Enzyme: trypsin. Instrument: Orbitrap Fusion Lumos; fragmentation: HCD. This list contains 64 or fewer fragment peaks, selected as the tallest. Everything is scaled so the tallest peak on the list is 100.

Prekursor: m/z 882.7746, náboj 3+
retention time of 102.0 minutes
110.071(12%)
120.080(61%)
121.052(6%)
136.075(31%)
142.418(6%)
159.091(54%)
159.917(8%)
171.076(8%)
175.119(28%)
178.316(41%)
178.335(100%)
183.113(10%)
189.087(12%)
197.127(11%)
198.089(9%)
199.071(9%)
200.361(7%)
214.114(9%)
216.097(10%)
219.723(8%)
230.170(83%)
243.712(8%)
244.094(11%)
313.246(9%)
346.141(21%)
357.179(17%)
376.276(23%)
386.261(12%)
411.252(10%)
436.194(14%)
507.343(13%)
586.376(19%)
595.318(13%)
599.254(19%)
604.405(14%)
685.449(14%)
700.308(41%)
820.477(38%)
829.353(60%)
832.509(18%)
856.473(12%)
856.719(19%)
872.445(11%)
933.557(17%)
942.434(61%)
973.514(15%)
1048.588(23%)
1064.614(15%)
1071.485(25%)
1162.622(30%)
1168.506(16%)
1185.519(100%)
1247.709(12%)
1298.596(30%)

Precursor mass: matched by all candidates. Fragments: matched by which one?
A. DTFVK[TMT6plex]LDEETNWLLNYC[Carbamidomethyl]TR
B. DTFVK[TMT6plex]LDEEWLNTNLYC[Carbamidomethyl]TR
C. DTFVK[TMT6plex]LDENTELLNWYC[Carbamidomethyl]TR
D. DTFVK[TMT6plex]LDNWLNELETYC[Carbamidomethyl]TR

DTFVK[TMT6plex]LDNWLNELETYC[Carbamidomethyl]TR, option D. In terms of matched b and y ions, the counts are 6 for A, 6 for B, 6 for C and 13 for D.

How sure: almost certain
Annotation:
y1 +R 175.119
y3 +C[Carbamidomethyl]T 436.194
y4 +Y 599.254
y5 +T 700.308
y6 +E 829.353
y7 +L 942.434
y8 +E 1071.485
y9 +N 1185.519
y10 +L 1298.596
b5 820.477
b6 +L 933.557
b7 +D 1048.588
b8 +N 1162.622
y9-17 1168.506
b2-18 199.071
b3-18 346.141
a2 189.087
int(NE-28) 216.097
int(NE) 244.094
int(LNE) 357.179
int(K[TMT6plex]LD) 586.376
int(FVK[TMT6plex]) 604.405
immonium F 120.080
immonium Y 136.075
immonium W 159.091
intact tag 230.170